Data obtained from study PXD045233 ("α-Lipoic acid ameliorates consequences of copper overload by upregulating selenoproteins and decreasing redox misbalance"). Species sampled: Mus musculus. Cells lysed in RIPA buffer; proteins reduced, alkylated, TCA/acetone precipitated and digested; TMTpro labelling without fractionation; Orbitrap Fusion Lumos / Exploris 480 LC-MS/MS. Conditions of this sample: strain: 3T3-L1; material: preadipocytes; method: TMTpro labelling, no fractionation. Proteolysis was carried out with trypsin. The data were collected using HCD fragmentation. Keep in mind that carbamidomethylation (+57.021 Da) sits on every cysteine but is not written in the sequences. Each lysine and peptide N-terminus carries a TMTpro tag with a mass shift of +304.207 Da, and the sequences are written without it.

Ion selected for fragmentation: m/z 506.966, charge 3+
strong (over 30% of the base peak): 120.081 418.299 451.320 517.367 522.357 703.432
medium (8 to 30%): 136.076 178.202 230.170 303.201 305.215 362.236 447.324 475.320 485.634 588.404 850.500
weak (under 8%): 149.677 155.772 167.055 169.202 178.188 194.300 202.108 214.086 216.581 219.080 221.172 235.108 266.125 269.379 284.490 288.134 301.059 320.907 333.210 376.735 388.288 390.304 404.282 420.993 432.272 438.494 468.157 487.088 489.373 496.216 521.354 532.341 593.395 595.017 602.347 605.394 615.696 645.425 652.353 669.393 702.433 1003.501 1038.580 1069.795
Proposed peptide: LVADFM[+15.9949]AK - 99%
Mods: oxidation on M6; Theoretical neutral mass: 1517.8773 Da; Explained intensity: 64%; Backbone bonds with an ion: 7 of 7; Source protein: Alcohol dehydrogenase 1 (Adh1, P00329)
Annotated peaks:
- b4, 703.432
- F immonium, 120.081
- y2, 522.357
- y1, 451.320
- b2, 517.367
- b1, 418.299
- b3, 588.404
- b5, 850.500
- whole tag, 305.215
- precursor-CH4SO^3, 485.634
- y3-CH4SO, 605.394
- y3, 669.393
- a2, 489.373
- a1, 390.304
- int. M[+15.9949]A, 219.080